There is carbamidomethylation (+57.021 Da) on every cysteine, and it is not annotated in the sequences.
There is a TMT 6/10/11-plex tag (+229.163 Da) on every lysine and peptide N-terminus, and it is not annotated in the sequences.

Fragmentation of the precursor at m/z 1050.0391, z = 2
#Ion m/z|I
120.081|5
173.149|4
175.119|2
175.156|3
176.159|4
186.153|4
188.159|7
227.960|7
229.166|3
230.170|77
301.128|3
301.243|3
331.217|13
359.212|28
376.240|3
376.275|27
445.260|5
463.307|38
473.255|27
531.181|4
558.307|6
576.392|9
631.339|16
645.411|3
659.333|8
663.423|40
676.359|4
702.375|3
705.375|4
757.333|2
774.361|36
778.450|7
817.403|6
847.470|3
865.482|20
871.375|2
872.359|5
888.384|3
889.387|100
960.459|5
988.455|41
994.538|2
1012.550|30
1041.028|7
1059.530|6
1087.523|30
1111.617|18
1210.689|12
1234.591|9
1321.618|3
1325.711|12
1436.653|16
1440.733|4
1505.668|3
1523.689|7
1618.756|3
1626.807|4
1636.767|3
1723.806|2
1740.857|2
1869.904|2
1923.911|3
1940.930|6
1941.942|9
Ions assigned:
y1	376.275
y2	463.307
y3	576.392
y4	663.423
y5	778.450
y6	865.482
y7	1012.550
y8	1111.617
y9	1210.689
y10	1325.711
y11	1440.733
y12	1626.807
y13	1740.857
b1	359.212
b2	473.255
b3	659.333
b4	774.361
b5	889.387
b6	988.455
b7	1087.523
b8	1234.591
b9	1321.618
b10	1436.653
b11	1523.689
b12	1636.767
b13	1723.806
y4-H2O	645.411
y6-H2O	847.470
y7-H2O	994.538
b4-NH3	757.333
b5-H2O	871.375
b5-NH3	872.359
b11-H2O	1505.668
b12-H2O	1618.756
a1	331.217
a2	445.260
a3	631.339
a6	960.459
a7	1059.530
prec-H2O++	1041.028
internal NW	301.128
internal NWDD	531.181
Imm-F	120.081
tag ion	230.170
Ranking:
1. ENWDDVVFSDSISK (0.99)
Modifications: only the fixed ones
Elemental formula: C88[13C]8H145N19[15N]2O31
Precursor error: +0.6 ppm
Cleavages seen: 13 of 13
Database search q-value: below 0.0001
Neutral mass: 2098.064 Da
Residues the ladder does not order: none

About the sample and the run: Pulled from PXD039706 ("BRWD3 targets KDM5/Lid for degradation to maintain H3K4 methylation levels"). Sample from Drosophila melanogaster. Sample conditions: material: embryos; time: 18-24 h after egg laying; extract: anti-HA immunoprecipitation; mixed conditions: BRWD3-HA IP and Oregon-R control IP, 3 replicates each. Enzyme: trypsin. The instrument was Orbitrap Fusion, and the fragmentation method was HCD.